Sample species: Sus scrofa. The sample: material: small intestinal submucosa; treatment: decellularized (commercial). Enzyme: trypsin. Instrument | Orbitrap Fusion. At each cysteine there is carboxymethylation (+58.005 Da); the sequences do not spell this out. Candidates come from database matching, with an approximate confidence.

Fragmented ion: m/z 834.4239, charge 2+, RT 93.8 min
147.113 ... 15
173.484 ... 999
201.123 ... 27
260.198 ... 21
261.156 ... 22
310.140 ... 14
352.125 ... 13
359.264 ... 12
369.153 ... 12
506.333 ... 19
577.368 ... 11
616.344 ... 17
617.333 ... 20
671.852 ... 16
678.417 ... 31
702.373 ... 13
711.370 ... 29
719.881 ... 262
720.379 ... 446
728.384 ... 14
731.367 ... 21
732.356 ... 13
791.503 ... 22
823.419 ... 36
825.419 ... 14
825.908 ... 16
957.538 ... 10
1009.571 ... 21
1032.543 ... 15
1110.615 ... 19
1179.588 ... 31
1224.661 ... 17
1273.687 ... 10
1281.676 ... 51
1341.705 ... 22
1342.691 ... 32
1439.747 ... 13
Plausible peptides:
1) GGGSQGNTW[+31.9898]LTAFVLK	0.40
Peaks accounted for: 147.113 y1 | 260.198 y2 | 359.264 y3 | 369.153 b5-H2O | 506.333 y4 | 577.368 y5 | 678.417 y6 | 791.503 y7 | 825.419 parent-H2O++ | 825.908 parent-NH3++ | 1009.571 y8 | 1110.615 y9 | 1224.661 y10 | 1281.676 y11